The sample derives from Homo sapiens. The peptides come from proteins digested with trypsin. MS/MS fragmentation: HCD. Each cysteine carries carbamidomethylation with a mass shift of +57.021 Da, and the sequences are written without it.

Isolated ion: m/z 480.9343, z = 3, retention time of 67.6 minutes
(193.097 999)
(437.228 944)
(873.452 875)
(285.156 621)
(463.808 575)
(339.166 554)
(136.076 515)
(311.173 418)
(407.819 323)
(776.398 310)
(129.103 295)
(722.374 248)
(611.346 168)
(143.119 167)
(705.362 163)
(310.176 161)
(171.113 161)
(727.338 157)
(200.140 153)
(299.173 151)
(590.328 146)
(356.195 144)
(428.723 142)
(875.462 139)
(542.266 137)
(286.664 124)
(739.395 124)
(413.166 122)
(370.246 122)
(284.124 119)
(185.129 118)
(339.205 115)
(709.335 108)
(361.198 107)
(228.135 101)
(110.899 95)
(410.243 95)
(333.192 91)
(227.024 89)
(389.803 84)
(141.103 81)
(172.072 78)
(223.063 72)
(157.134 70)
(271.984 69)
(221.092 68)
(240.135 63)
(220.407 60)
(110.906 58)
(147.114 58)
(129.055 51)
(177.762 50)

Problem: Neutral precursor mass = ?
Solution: 1439.781 Da, found by subtracting 1.00728 from the m/z and multiplying the difference by 3.

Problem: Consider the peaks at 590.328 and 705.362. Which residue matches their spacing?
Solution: It works out to 115.034, which fits aspartate (D) (residue mass 115.027).

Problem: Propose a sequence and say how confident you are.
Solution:
#1 LGNLAVPADEKWK (confidence 99%)

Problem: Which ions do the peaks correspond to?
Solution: [(147.114, "y1 +K"), (333.192, "y2 +W"), (590.328, "y4 +EK"), (705.362, "y5 +D"), (776.398, "y6 +A"), (873.452, "y7 +P"), (437.228, "y7++"), (171.113, "b2 +LG"), (285.156, "b3 +N"), (129.103, "y1-H2O"), (286.664, "y4-H2O++"), (143.119, "a2"), (284.124, "int(PAD)"), (299.173, "int(NLA)"), (339.205, "int(AVPA)"), (356.195, "int(GNLA)"), (413.166, "int(PADE)"), (727.338, "int(PADEKW)")]

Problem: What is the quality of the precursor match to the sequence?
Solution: The theoretical value, m/z 480.9330, yields a relative error of +2.6 ppm.

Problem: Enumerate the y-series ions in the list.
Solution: y1, y2, y4, y5, y6 and y7.